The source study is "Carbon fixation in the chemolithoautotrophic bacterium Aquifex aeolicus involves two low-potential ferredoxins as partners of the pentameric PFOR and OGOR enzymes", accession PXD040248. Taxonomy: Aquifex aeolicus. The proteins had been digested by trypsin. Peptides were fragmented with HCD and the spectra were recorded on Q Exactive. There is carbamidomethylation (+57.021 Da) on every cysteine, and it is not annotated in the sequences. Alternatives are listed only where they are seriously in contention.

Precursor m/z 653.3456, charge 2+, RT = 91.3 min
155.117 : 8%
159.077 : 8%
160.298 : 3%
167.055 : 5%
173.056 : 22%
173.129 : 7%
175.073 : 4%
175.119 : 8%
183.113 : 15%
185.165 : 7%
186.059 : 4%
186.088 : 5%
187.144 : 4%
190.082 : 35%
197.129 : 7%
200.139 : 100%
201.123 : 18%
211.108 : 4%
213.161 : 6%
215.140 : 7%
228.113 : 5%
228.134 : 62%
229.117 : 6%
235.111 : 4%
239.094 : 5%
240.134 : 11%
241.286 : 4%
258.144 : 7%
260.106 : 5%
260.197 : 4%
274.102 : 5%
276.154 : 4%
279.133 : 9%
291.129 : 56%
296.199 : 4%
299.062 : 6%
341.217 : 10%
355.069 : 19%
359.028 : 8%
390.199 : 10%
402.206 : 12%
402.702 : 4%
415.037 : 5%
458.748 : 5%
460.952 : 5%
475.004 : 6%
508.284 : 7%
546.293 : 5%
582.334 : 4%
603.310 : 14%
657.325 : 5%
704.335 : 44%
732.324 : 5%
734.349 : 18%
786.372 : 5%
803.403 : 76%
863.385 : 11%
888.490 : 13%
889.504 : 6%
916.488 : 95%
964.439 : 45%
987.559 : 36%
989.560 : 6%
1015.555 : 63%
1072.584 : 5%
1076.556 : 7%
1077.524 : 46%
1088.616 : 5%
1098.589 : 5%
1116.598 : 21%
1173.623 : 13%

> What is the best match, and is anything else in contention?
* RPTSFDVIVTGN (firm)

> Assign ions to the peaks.
916.488 (b8); 803.403 (b7); 1015.555 (b9); 291.129 (y3); 704.335 (b6); 987.559 (a9); 190.082 (y2); 173.056 (y2-NH3); 1116.598 (b10); 201.123 (int VT); 183.113 (int VT-H2O); 888.490 (a8); 1173.623 (b11); 402.206 (b7++); 240.134 (int VTG-H2O); 390.199 (y4); 159.077 (int TG); 185.165 (int VI-CO); 258.144 (int VTG); 173.129 (int VT-CO); 508.284 (b9++); 213.161 (int VI); 1098.589 (b10-H2O); 274.102 (y3-NH3); 458.748 (b8++); 786.372 (b7-NH3)

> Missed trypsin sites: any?
No missed cleavages.

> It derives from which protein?
3-isopropylmalate dehydrogenase (leuB, O66607), residues 233 to 244.

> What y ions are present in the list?
y2, y3 and y4.

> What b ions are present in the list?
b6, b7, b8, b9, b10 and b11.